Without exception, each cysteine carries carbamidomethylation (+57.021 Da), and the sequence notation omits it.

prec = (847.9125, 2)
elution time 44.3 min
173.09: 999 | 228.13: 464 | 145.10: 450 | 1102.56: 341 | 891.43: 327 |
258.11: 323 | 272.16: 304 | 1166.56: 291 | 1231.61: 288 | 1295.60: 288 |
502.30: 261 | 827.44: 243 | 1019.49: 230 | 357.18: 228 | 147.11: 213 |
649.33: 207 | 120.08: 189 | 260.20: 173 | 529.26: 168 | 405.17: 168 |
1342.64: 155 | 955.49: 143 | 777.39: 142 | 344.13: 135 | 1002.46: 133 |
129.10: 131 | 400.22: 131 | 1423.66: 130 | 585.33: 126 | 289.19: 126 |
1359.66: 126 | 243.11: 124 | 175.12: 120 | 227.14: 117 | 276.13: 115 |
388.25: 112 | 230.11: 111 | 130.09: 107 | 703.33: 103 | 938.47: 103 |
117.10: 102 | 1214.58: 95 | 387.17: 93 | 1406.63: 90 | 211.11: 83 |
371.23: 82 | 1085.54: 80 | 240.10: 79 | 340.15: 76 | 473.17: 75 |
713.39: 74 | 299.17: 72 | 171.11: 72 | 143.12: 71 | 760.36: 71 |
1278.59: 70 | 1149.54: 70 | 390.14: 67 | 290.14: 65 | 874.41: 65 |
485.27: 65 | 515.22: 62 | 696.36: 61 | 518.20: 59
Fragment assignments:
147.11,y1
260.20,y2
388.25,y3
502.30,y4
649.33,y5
777.39,y6
891.43,y7
1019.49,y8
1166.56,y9
1295.60,y10
1423.66,y11
173.09,b2
272.16,b3
400.22,b4
529.26,b5
129.10,y1-H2O
130.09,y1-NH3
371.23,y3-NH3
485.27,y4-NH3
585.33,y5-CH4SO
713.39,y6-CH4SO
760.36,y6-NH3
827.44,y7-CH4SO
874.41,y7-NH3
955.49,y8-CH4SO
1002.46,y8-NH3
1102.56,y9-CH4SO
1149.54,y9-NH3
1231.61,y10-CH4SO
1278.59,y10-NH3
1359.66,y11-CH4SO
1406.63,y11-NH3
703.33,y11-H2O++
145.10,a2
143.12,AV-CO internal
171.11,AV internal
228.13,VQ internal
230.11,QE-CO internal
240.10,QE-H2O internal
243.11,QN internal
258.11,QE internal
276.13,FQ internal
299.17,AVQ internal
357.18,VQE internal
387.17,QEF-H2O internal
390.14,NQM[Oxidation] internal
405.17,QEF internal
518.20,QNQM[Oxidation] internal
120.08,immonium F
Top hit: TAVQEFQNQM[Oxidation]NQLK [0.99]
PTMs: oxidation on M10; Molecular formula: C71H115N21O25S; Calculated mass: 1693.8094 Da; Bonds covered: 12 of 13; Source protein: Torsin-1A-interacting protein 1 (TOR1AIP1, Q5JTV8); Location: 363-376; Observed mass: 1693.810 Da

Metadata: The sample was taken from Homo sapiens. The sample: clinical group: histologically normal; time: adult; material: B cells; extract: basic reversed-phase peptide fractionation; method: basic reversed-phase fractionation, LTQ Orbitrap Elite; fraction: 14. Fragmentation technique: HCD.